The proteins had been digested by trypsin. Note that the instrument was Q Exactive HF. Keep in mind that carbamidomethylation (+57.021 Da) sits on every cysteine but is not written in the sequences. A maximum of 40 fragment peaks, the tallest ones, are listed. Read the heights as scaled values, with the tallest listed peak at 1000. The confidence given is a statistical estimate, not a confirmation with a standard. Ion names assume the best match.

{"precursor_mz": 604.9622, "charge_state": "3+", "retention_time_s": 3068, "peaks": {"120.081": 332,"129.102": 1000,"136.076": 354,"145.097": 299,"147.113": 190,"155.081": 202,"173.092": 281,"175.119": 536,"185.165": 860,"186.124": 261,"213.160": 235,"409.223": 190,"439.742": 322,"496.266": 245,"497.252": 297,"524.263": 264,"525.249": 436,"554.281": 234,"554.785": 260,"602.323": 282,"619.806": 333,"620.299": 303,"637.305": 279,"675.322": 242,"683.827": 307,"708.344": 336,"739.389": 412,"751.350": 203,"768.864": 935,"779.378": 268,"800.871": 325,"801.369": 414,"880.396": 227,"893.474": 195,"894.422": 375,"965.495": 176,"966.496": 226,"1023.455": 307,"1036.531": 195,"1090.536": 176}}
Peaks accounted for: {"136.076": "immonium Y", "175.119": "y1", "185.165": "a2", "213.160": "b2", "439.742": "y7++", "497.252": "y8++", "554.281": "y10++", "554.785": "y10++ M+1", "619.806": "y11++", "675.322": "y12-NH3++", "683.827": "y12++", "768.864": "y14-CH4SO++", "800.871": "y14++", "801.369": "y14++ M+1", "1090.536": "y10-NH3"}
Peptide matches:
  VISM[+15.9949]QMGGDLGDVYRR (confidence 90%)
Modified residues: oxidation on M4; Calculated monoisotopic mass: 1811.8658 Da; Explained intensity: 44%; Bonds covered: 7 of 15; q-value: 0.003; Source protein: arginine kinase (AK, A0A4Y5WQE3); Position in protein: 87-102; Residues the ladder does not order: V1-I2, S3-M4, L10-R15